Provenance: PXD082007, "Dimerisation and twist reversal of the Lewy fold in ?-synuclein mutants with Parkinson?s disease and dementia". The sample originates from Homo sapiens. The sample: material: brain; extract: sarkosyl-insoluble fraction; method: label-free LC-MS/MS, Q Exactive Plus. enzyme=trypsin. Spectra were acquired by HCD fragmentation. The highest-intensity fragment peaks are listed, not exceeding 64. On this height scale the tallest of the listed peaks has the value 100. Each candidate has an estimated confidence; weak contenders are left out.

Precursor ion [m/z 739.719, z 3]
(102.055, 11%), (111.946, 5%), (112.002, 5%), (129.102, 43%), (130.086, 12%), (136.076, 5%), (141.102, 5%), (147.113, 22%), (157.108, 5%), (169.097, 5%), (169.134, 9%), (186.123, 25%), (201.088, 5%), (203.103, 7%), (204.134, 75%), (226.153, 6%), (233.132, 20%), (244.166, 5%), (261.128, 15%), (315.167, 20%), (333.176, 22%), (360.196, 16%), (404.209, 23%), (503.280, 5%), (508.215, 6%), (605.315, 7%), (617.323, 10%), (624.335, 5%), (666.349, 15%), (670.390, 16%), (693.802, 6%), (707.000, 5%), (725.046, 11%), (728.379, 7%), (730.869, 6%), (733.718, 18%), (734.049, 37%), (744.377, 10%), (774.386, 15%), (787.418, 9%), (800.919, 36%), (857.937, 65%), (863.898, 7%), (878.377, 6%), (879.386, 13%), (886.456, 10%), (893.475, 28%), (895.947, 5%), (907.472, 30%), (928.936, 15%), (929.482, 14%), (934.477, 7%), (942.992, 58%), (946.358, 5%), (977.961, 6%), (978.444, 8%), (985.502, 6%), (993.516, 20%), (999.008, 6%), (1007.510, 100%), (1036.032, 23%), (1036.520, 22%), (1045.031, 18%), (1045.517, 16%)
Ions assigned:
147.113	y1
204.134	y2
333.176	y3
404.209	y4
503.280	y5
617.323	y6
666.349	y13++
730.869	y14++
774.386	y15++
670.390	b6
886.456	b8
744.377	b14++
800.919	b15++
857.937	b16++
907.472	b17++
942.992	b18++
1007.510	b19++
1036.032	b20++
129.102	y1-H2O
130.086	y1-NH3
186.123	y2-H2O
315.167	y3-H2O
934.477	b18-NH3++
999.008	b19-NH3++
733.718	precursor-H2O+++
734.049	precursor-NH3+++
201.088	internal AE
102.055	imm(E)
Ranked matches:
- RATVLESEGTRESAINVAEGK [near certain]
Modified residues: none; Calculated monoisotopic mass: 2216.1397 Da; Source protein: Stomatin-like protein 2, mitochondrial (STOML2, Q9UJZ1); Species: Homo sapiens; Observed mass: 2216.135 Da; Order not fixed by the main ion series: R1-E6, G9-A14